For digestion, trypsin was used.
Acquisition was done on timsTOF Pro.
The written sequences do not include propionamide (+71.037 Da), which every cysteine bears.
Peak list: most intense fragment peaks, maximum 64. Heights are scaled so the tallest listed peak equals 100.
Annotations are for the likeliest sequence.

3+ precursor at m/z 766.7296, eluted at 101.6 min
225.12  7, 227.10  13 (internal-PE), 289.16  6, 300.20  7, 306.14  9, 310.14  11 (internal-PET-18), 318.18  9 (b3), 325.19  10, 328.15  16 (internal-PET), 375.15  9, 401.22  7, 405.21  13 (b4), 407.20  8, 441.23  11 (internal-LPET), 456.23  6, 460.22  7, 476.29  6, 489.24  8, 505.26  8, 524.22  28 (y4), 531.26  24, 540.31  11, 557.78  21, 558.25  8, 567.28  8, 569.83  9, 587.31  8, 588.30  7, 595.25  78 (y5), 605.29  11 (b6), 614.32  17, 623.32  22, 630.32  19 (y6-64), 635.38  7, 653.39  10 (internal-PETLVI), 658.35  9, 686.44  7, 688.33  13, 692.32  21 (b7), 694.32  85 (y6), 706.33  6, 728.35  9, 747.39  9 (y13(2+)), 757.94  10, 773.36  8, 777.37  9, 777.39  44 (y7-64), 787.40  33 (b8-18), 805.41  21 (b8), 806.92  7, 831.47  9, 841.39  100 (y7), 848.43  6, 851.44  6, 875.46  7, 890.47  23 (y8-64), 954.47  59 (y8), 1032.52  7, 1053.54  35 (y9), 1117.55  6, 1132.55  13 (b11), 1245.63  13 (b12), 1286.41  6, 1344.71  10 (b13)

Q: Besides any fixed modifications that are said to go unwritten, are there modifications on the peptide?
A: Yes. To be listed: oxidation on M19.

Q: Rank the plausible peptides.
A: FAVSAESLPETLVIFVADM[Oxidation]SR
P(correct): 99%

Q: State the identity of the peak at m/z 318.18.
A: At m/z 318.18 the ion is b3, which denotes the first 3 residues (FAV), charge 1+.

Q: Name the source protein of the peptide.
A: Cytoplasmic dynein 1 light intermediate chain 2 (DYNC1LI2, O43237), residues 121 to 141.